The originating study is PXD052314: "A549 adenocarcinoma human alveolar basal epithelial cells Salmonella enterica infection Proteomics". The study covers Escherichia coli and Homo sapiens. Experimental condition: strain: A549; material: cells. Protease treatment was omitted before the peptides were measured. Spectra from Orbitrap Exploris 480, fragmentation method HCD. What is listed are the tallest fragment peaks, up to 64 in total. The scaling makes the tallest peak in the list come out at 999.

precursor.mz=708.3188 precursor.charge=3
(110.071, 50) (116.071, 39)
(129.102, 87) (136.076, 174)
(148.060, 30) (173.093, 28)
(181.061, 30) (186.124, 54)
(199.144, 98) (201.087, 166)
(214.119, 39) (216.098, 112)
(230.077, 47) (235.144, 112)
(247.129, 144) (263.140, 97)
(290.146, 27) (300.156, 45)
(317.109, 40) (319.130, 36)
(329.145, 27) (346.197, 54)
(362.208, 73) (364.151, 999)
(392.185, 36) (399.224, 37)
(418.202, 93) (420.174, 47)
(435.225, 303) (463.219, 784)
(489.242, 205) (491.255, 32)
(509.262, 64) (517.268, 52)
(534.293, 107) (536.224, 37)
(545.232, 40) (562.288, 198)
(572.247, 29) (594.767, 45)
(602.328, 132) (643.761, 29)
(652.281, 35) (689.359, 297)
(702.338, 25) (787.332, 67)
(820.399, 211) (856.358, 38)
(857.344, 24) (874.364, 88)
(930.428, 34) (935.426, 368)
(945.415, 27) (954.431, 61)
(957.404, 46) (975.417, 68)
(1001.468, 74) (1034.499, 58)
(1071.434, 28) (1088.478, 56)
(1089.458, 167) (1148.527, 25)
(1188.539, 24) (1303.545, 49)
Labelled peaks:
y_2: 290.146
y_3: 418.202
y_4: 489.242
y_5: 602.328
y_6: 689.359
y_7: 820.399
y_8: 935.426
y_9: 1034.499
y_10: 1148.527
y_17²⁺: 954.431
b_2: 216.098
b_7: 787.332
b_8: 874.364
b_9: 975.417
b_10: 1089.458
b_10²⁺: 545.232
b_11²⁺: 594.767
b_12: 1303.545
b_12²⁺: 652.281
b_8-H2O: 856.358
b_8-NH3: 857.344
b_9-H2O: 957.404
b_10-H2O²⁺: 536.224
b_12-NH3²⁺: 643.761
int NVD: 329.145
Peptide: SQGNRDESTNVDMSLAQRD (confidence 0.99)
Modified residues: none
Elemental formula: C81H135N29O36S
Share of listed intensity explained: 35%
Protein match: Annexin A11 (ANXA11, P50995)
Location: 342-360